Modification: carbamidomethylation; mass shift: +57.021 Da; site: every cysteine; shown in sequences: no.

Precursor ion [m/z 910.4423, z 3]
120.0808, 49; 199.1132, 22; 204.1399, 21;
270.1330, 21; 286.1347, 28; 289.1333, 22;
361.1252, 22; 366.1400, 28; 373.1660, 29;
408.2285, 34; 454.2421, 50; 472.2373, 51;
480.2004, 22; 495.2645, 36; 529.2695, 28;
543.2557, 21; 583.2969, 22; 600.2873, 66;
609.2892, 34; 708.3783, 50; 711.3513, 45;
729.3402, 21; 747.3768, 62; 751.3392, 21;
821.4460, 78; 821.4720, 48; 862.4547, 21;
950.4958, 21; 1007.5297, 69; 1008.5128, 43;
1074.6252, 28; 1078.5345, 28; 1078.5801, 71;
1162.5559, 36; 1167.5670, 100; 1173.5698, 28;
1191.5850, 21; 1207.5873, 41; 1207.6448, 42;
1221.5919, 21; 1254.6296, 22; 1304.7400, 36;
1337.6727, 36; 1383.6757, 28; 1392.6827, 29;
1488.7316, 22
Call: SPTSVGAFPSTSAFGQEAGEIVNSGFGK
Reliability: very strong
PTMs: none
Chemical formula: C120H181N31O42
Calculated mass: 2728.2980 Da
Precursor mass error: +2.6 ppm
Bond coverage: 16 of 27
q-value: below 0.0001
Protein: Germinal-center associated nuclear protein (MCM3AP, O60318)
Protein positions: 114-141
Measured neutral mass: 2728.305 Da
Order taken from the database: S1-T3, P9-F14, G15-Q16, G25-K28
Assignments:
821.4460 y8
1007.5297 y10
600.2873 b7
747.3768 b8
472.2373 b5
708.3783 y7
120.0808 Imm-F
1207.5873 y12
495.2645 y5
408.2285 y4
609.2892 y6
373.1660 b4
1392.6827 y14
286.1347 b3
529.2695 b6
1078.5345 y11
950.4958 y9

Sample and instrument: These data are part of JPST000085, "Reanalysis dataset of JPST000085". Sample: Homo sapiens. Sample conditions: strain: 585A1 induced pluripotent stem cell line; material: cells. The proteins were cleaved with trypsin. Instrument | TripleTOF 5600.